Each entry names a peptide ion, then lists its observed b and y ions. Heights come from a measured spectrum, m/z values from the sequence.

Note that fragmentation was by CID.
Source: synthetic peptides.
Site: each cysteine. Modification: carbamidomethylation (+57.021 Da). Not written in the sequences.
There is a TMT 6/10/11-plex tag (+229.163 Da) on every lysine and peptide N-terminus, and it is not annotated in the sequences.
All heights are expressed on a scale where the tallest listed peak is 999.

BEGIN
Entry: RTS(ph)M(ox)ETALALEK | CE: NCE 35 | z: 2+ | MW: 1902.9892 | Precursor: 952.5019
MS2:
(376.276 609) "y1"
(386.271 80) "b1"
(487.319 160) "b2"
(487.808 40) "y7^2"
(505.318 170) "y2"
(608.286 60) "b8^2"
(618.402 270) "y3"
(625.847 30) "y9^2"
(643.804 50) "b9^2"
(654.317 50) "b3"
(689.440 330) "y4"
(700.346 50) "b10^2"
(709.346 100) "y10^2"
(759.870 40) "y11^2"
(764.868 589) "b11^2"
(801.353 20) "b4"
(802.524 290) "y5"
(873.561 739) "y6"
(930.395 999) "b5"
(974.608 250) "y7"
(1031.443 20) "b6"
(1102.480 110) "b7"
(1103.651 170) "y8"
(1215.564 150) "b8"
(1250.686 240) "y9"
(1286.601 170) "b9"
(1399.685 140) "b10"
(1417.685 70) "y10"
(1518.732 40) "y11"
(1528.728 220) "b11"
END

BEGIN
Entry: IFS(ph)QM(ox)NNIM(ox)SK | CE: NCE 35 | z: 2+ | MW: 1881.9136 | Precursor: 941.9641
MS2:
(343.254 539) "b1"
(376.276 739) "y1"
(419.239 60) "y5^2"
(463.308 350) "y2"
(476.260 50) "y6^2"
(490.323 679) "b2"
(610.343 559) "y3"
(613.807 60) "y8^2"
(657.321 200) "b3"
(697.306 999) "y9^2"
(723.427 360) "y4"
(770.841 170) "y10^2"
(785.380 210) "b4"
(837.470 679) "y5"
(932.415 549) "b5"
(951.513 220) "y6"
(1046.458 160) "b6"
(1098.548 280) "y7"
(1160.501 180) "b7"
(1226.607 789) "y8"
(1273.585 240) "b8"
(1393.605 290) "y9"
(1420.620 90) "b9"
(1507.652 240) "b10"
(1540.674 220) "y10"
END

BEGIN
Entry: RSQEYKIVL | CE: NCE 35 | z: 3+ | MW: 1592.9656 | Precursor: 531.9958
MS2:
(193.639 55) "b1^2"
(231.170 111) "y2"
(237.155 55) "b2^2"
(301.185 111) "b3^2"
(344.254 55) "y3"
(365.706 666) "b4^2"
(386.271 111) "b1"
(447.238 111) "b5^2"
(473.303 166) "b2"
(604.858 277) "y8^2"
(625.867 832) "b6^2"
(682.409 999) "b7^2"
(701.512 166) "y4"
(730.405 55) "b4"
(731.943 166) "b8^2"
(864.576 277) "y5"
END

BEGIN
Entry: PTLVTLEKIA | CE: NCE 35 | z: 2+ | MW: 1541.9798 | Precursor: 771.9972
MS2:
(401.765 10) "y5^2"
(428.271 100) "b2"
(501.823 20) "y7^2"
(541.355 220) "b3"
(558.365 30) "y8^2"
(560.397 160) "y3"
(640.423 310) "b4"
(670.931 949) "b8^2"
(689.440 130) "y4"
(727.473 999) "b9^2"
(741.471 260) "b5"
(802.524 110) "y5"
(854.555 90) "b6"
(903.571 300) "y6"
(983.597 160) "b7"
(1002.640 210) "y7"
(1115.724 60) "y8"
(1216.771 40) "y9"
END

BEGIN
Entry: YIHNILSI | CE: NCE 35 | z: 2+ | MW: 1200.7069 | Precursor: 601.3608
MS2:
(219.134 20) "y2"
(332.218 20) "y3"
(379.213 340) "b4^2"
(393.234 10) "b1"
(435.755 669) "b5^2"
(445.302 20) "y4"
(492.297 999) "b6^2"
(506.318 30) "b2"
(535.813 539) "b7^2"
(559.345 20) "y5"
(643.377 50) "b3"
(757.419 30) "b4"
(870.503 100) "b5"
(983.588 30) "b6"
END

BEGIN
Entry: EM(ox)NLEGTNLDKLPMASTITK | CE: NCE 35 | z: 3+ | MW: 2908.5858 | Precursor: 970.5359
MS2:
(359.213 71) "b1"
(376.276 107) "y1"
(477.323 107) "y2"
(590.407 71) "y3"
(691.455 71) "y4"
(774.483 999) "y10^2"
(778.487 143) "y5"
(831.997 107) "y11^2"
(849.524 107) "y6"
(860.453 285) "b11^2"
(862.418 107) "b5"
(888.539 71) "y12^2"
(916.995 928) "b12^2"
(919.439 71) "b6"
(945.560 107) "y13^2"
(980.565 36) "y7"
(1024.595 178) "y15^2"
(1031.042 71) "b14^2"
(1066.560 107) "b15^2"
(1077.618 785) "y8"
(1089.116 36) "y16^2"
(1145.658 71) "y17^2"
(1160.600 36) "b17^2"
(1190.702 107) "y9"
(1202.680 71) "y18^2"
(1217.142 71) "b18^2"
(1267.666 71) "b19^2"
(1362.641 250) "b10"
END

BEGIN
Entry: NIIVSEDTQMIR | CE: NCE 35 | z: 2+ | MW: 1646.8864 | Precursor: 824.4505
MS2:
(288.203 20) "y2"
(344.213 300) "b1"
(419.243 30) "y3"
(446.713 20) "y7^2"
(457.297 360) "b2"
(547.302 40) "y4"
(570.381 979) "b3"
(596.306 20) "y10^2"
(648.350 999) "y5"
(652.848 10) "y11^2"
(669.450 360) "b4"
(756.482 120) "b5"
(763.377 170) "y6"
(885.524 100) "b6"
(892.419 50) "y7"
(979.451 330) "y8"
(1000.551 679) "b7"
(1078.520 699) "y9"
(1101.599 40) "b8"
(1191.604 380) "y10"
(1229.657 80) "b9"
(1304.688 120) "y11"
(1360.698 50) "b10"
(1473.782 90) "b11"
END

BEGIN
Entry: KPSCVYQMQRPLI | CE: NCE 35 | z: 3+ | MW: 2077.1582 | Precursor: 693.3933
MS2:
(294.218 113) "b1^2"
(313.703 16) "y5^2"
(342.239 81) "y3"
(386.260 48) "b3^2"
(443.252 16) "y7^2"
(466.275 387) "b4^2"
(498.340 97) "y4"
(515.810 322) "b5^2"
(524.784 16) "y8^2"
(574.318 64) "y9^2"
(587.428 370) "b1"
(597.341 322) "b6^2"
(626.398 193) "y5"
(654.334 16) "y10^2"
(661.371 999) "b7^2"
(684.481 81) "b2"
(726.891 242) "b8^2"
(746.376 81) "y12^2"
(757.439 290) "y6"
(771.513 16) "b3"
(790.920 210) "b9^2"
(868.971 193) "b10^2"
(885.497 242) "y7"
(917.497 64) "b11^2"
(931.544 32) "b4"
(974.039 48) "b12^2"
(1030.612 64) "b5"
(1048.561 322) "y8"
(1147.629 81) "y9"
(1193.675 48) "b6"
(1307.660 32) "y10"
(1491.745 210) "y12"
END

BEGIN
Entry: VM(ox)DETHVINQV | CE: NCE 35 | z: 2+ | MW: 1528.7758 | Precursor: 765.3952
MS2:
(246.145 26) "y2"
(329.239 13) "b1"
(360.188 131) "y3"
(473.272 105) "y4"
(479.729 631) "b6^2"
(527.762 66) "y9^2"
(529.263 815) "b7^2"
(572.340 118) "y5"
(585.805 329) "b8^2"
(591.301 223) "b3"
(642.826 513) "b9^2"
(706.856 999) "b10^2"
(709.399 79) "y6"
(720.344 171) "b4"
(810.447 66) "y7"
(821.391 184) "b5"
(939.489 105) "y8"
(958.450 302) "b6"
(1057.519 631) "b7"
(1170.603 539) "b8"
(1201.552 13) "y10"
(1284.646 66) "b9"
END

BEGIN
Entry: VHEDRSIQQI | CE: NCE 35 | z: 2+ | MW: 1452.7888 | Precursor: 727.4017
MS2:
(260.160 20) "y2"
(329.239 230) "b1"
(388.219 10) "y3"
(433.738 70) "b5^2"
(466.298 130) "b2"
(477.254 50) "b6^2"
(533.796 80) "b7^2"
(563.286 80) "y9^2"
(588.335 10) "y5"
(595.340 290) "b3"
(597.825 400) "b8^2"
(661.854 999) "b9^2"
(710.367 689) "b4"
(744.436 599) "y6"
(859.463 380) "y7"
(866.468 60) "b5"
(953.500 20) "b6"
(988.506 150) "y8"
(1066.584 80) "b7"
(1125.565 549) "y9"
(1194.643 80) "b8"
END

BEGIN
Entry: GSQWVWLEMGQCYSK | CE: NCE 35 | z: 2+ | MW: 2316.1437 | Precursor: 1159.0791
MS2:
(374.224 40) "b2"
(376.276 110) "y1"
(463.308 100) "y2"
(502.282 230) "b3"
(626.371 90) "y3"
(688.362 460) "b4"
(765.868 10) "y10^2"
(786.402 250) "y4"
(787.430 799) "b5"
(815.402 20) "y11^2"
(908.442 30) "y12^2"
(914.460 549) "y5"
(971.482 559) "y6"
(972.471 200) "y13^2"
(973.509 579) "b6"
(1015.987 20) "y14^2"
(1086.593 490) "b7"
(1102.522 769) "y7"
(1215.636 689) "b8"
(1231.565 579) "y8"
(1344.649 519) "y9"
(1346.677 260) "b9"
(1403.698 70) "b10"
(1530.728 999) "y10"
(1531.756 300) "b11"
(1629.797 230) "y11"
(1691.787 50) "b12"
(1815.876 200) "y12"
(1854.850 80) "b13"
(1941.882 80) "b14"
(1943.935 40) "y13"
END

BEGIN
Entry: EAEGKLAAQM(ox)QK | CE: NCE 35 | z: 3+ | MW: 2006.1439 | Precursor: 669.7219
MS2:
(487.290 250) "b5^2"
(543.832 500) "b6^2"
(559.292 250) "b3"
(579.350 999) "b7^2"
(614.869 500) "b8^2"
(678.898 749) "b9^2"
(724.937 250) "y9^2"
(824.976 250) "y11^2"
END

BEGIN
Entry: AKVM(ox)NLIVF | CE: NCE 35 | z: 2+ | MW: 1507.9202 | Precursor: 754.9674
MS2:
(452.788 10) "b4^2"
(509.810 50) "b5^2"
(566.352 370) "b6^2"
(622.894 999) "b7^2"
(658.465 40) "b2"
(672.428 779) "b8^2"
(1131.696 10) "b6"
(1244.780 10) "b7"
END